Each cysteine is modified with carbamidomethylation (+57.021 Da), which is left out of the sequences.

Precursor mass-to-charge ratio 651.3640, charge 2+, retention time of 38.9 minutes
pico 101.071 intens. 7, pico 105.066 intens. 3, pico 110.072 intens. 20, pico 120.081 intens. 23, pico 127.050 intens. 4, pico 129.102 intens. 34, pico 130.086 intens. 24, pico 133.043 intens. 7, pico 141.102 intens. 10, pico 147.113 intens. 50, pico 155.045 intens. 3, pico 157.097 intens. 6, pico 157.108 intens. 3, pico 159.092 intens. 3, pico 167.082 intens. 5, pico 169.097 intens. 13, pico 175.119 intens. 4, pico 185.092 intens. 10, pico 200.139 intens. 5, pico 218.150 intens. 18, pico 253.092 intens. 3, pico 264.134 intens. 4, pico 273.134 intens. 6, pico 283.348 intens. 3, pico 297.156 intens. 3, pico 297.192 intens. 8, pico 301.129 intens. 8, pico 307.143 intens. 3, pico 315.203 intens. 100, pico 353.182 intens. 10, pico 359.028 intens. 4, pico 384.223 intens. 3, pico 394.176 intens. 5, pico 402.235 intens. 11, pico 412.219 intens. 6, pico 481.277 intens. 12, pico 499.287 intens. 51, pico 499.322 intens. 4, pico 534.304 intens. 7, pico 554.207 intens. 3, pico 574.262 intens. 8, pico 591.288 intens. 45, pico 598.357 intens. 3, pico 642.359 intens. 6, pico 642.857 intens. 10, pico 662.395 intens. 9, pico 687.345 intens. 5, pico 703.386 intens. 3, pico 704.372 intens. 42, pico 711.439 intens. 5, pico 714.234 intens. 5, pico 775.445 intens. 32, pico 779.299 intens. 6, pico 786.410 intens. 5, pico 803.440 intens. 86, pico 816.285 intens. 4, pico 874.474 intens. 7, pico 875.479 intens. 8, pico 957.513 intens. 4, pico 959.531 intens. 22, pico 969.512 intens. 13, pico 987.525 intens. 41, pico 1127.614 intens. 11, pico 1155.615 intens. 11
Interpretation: RVYGDIVPSPAK
Posterior probability: 0.99
Molecular formula: C59H96N16O17
Theoretical neutral mass: 1300.7139 Da
Precursor error: -0.4 ppm
Share of listed intensity explained: 80%
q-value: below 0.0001
Neutral mass: 1300.713 Da
Order taken from the database: R1-D5
Explained peaks:
pico 101.071 intens. 7 <?>, pico 105.066 intens. 3 <?>, pico 110.072 intens. 20 <?>, pico 120.081 intens. 23 <?>, pico 127.050 intens. 4 <?>, pico 129.102 intens. 34 <y1-H2O>, pico 130.086 intens. 24 <y1-NH3>, pico 133.043 intens. 7 <?>, pico 141.102 intens. 10 <int(PA-CO)>, pico 147.113 intens. 50 <y1>, pico 155.045 intens. 3 <?>, pico 157.097 intens. 6 <int(PS-CO)>, pico 157.108 intens. 3 <?>, pico 159.092 intens. 3 <?>, pico 167.082 intens. 5 <int(PS-H2O)>, pico 169.097 intens. 13 <int(PA)>, pico 175.119 intens. 4 <?>, pico 185.092 intens. 10 <int(PS)>, pico 200.139 intens. 5 <y2-H2O>, pico 218.150 intens. 18 <y2>, pico 253.092 intens. 3 <?>, pico 264.134 intens. 4 <?>, pico 273.134 intens. 6 <?>, pico 283.348 intens. 3 <?>, pico 297.156 intens. 3 <?>, pico 297.192 intens. 8 <y3-H2O>, pico 301.129 intens. 8 <?>, pico 307.143 intens. 3 <?>, pico 315.203 intens. 100 <y3>, pico 353.182 intens. 10 <int(PSPA)>, pico 359.028 intens. 4 <?>, pico 384.223 intens. 3 <y4-H2O>, pico 394.176 intens. 5 <?>, pico 402.235 intens. 11 <y4>, pico 412.219 intens. 6 <?>, pico 481.277 intens. 12 <y5-H2O>, pico 499.287 intens. 51 <y5>, pico 499.322 intens. 4 <?>, pico 534.304 intens. 7 <?>, pico 554.207 intens. 3 <?>, pico 574.262 intens. 8 <b5-NH3>, pico 591.288 intens. 45 <b5>, pico 598.357 intens. 3 <y6>, pico 642.359 intens. 6 <precursor-H2O++>, pico 642.857 intens. 10 <precursor-NH3++>, pico 662.395 intens. 9 <?>, pico 687.345 intens. 5 <b6-NH3>, pico 703.386 intens. 3 <?>, pico 704.372 intens. 42 <b6>, pico 711.439 intens. 5 <y7>, pico 714.234 intens. 5 <?>, pico 775.445 intens. 32 <a7>, pico 779.299 intens. 6 <?>, pico 786.410 intens. 5 <b7-NH3>, pico 803.440 intens. 86 <b7>, pico 816.285 intens. 4 <?>, pico 874.474 intens. 7 <?>, pico 875.479 intens. 8 <?>, pico 957.513 intens. 4 <?>, pico 959.531 intens. 22 <a9>, pico 969.512 intens. 13 <b9-H2O>, pico 987.525 intens. 41 <b9>, pico 1127.614 intens. 11 <y11-H2O>, pico 1155.615 intens. 11 <b11>

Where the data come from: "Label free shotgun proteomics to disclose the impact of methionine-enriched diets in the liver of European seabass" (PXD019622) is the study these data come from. Sample origin: Dicentrarchus labrax. Sample details: material: liver; time: 85 days of feeding. For digestion, trypsin was used. What were the spectra measured on? Q Exactive.